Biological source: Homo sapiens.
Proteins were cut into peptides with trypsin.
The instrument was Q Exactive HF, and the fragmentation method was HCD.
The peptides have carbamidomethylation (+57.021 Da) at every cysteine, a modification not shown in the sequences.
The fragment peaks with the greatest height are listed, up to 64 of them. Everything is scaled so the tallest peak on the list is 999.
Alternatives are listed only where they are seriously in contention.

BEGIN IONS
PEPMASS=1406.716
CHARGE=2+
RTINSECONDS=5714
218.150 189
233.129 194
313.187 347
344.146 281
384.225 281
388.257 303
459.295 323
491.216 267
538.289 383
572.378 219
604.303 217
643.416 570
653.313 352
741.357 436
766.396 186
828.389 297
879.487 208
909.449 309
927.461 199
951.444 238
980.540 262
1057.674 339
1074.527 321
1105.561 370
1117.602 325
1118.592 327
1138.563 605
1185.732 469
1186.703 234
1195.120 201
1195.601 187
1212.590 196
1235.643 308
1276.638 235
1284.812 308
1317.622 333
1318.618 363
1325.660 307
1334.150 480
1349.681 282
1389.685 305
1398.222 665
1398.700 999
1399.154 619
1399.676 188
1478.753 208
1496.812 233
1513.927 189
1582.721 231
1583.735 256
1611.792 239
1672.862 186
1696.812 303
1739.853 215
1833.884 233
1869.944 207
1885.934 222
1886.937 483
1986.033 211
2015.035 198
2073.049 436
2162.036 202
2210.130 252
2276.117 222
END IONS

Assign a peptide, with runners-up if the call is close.
1. DLDFLHSVFQDQHLHTLLDLYDK (prob. 0.90)

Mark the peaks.
y(4) at 538.289, y(5) at 653.313, y(6) at 766.396, y(7) at 879.487, y(8) at 980.540, y(9) at 1117.602, y(15) at 1885.934, b(3) at 344.146, b(4) at 491.216, b(5) at 604.303, b(6) at 741.357, b(7) at 828.389, b(8) at 927.461, b(9) at 1074.527, b(11) at 1317.622, b(13) at 1582.721, y(12)-NH3 at 1478.753, b(8)-H2O at 909.449, b(11) isotope at 1318.618, b(13) isotope at 1583.735, y(15) isotope at 1886.937

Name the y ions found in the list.
y4, y5, y6, y7, y8, y9 and y15.

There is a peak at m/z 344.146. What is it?
The ion at m/z 344.146 is b(3), corresponding to the first 3 residues (DLD), charge 1+.

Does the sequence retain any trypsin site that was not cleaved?
None.

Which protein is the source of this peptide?
Peripheral plasma membrane protein CASK (CASK, O14936), residues 367 to 389.